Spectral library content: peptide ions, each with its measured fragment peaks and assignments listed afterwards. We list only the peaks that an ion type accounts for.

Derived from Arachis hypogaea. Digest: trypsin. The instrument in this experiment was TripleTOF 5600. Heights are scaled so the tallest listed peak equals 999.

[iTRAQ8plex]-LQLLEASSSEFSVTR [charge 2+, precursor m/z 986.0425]
[175.12:31] (y1)
[305.21:46] (intact tag)
[390.30:31] (a1)
[418.30:119] (b1)
[518.36:21] (a2)
[546.36:84] (b2)
[600.28:17] (y11(2+))
[609.34:27] (y5)
[631.45:24] (a3)
[659.44:23] (b3)
[772.52:35] (b4)
[1070.50:18] (y10)
[1199.53:25] (y11)
[1312.61:34] (y12)
[1425.72:53] (y13)
[1971.07:999] (precursor)
Est. probability: 99%

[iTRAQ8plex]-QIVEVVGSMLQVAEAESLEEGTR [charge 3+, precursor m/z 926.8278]
[175.12:635] (y1)
[333.19:448] (y3)
[433.28:450] (b1)
[462.23:540] (y4)
[546.36:552] (b2)
[645.41:665] (b3)
[774.45:361] (b4)
[791.38:454] (y7)
[873.55:779] (b5)
[920.41:359] (y8)
[972.62:999] (b6)
[1029.60:359] (b7)
[1098.65:762] (b8-H2O)
[1120.49:718] (y10)
[1191.53:633] (y11)
[1290.60:359] (y12)
Est. probability: 99%

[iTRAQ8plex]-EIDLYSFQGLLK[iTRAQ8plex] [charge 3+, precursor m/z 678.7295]
[136.08:407] (Y immonium)
[186.09:64] (QG internal)
[207.11:194] (SF-CO internal)
[229.12:47] (ID internal)
[235.11:59] (SF internal)
[406.26:57] (a1)
[434.25:359] (b1)
[451.32:690] (y1)
[547.35:102] (b2)
[564.41:301] (y2)
[644.36:52] (b3-H2O)
[662.37:999] (b3)
[734.50:186] (y4)
[775.45:361] (b4)
[862.57:45] (y5)
[938.53:99] (b5)
[1007.54:286] (b6-H2O)
[1025.55:132] (b6)
Est. probability: 99%

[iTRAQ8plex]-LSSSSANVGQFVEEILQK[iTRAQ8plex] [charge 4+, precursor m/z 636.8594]
[186.09:380] (AN internal)
[201.12:121] (VE-CO internal)
[219.15:177] (FV-CO internal)
[229.12:160] (VE internal)
[247.14:131] (FV internal)
[285.16:127] (ANV internal)
[305.21:296] (intact tag)
[390.30:96] (a1)
[418.30:838] (b1)
[451.32:999] (y1)
[487.32:149] (b2-H2O)
[505.33:167] (b2)
[561.36:97] (y2-H2O)
[562.35:426] (y2-NH3)
[574.35:125] (b3-H2O)
[579.38:377] (y2)
[592.37:107] (b3)
[661.39:213] (b4-H2O)
[692.45:394] (y3)
[748.42:245] (b5-H2O)
[766.41:258] (b5)
[805.54:125] (y4)
[819.47:125] (b6-H2O)
[837.47:201] (b6)
[951.50:338] (b7)
[1050.55:140] (b8)
[1235.65:115] (b10)
[1382.71:167] (b11)
Est. probability: 99%